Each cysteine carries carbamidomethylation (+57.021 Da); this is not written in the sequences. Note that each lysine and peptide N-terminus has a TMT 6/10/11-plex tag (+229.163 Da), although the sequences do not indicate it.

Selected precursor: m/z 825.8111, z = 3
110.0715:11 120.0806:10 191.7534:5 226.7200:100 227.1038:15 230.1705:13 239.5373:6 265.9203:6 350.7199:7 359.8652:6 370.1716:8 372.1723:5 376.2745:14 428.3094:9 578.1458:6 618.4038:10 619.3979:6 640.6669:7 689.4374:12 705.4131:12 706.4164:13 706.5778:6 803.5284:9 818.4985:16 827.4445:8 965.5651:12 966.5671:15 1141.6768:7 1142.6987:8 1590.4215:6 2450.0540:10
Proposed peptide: VVYNIFPSGQPELIALEK
Conf.: highly likely
Formula: C111[13C]8H189N23[15N]2O31
Theoretical neutral mass: 2474.4190 Da
Intensity explained: 32%
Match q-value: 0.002
Matched peaks: imm(F) (120.0806); tag ion (230.1705); internal PSGQ (370.1716); y1 (376.2745); b2 (428.3094); y3 (618.4038); y3 iso1 (619.3979); y4 (689.4374); b4 (705.4131); b5 (818.4985); b6 (965.5651)

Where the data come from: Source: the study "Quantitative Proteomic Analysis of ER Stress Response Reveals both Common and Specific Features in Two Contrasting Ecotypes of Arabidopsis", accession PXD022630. Source species: Arabidopsis thaliana. Recorded for this sample: material: whole seedlings. Cleavage enzyme: trypsin. MS instrument: Q Exactive | fragmentation: HCD.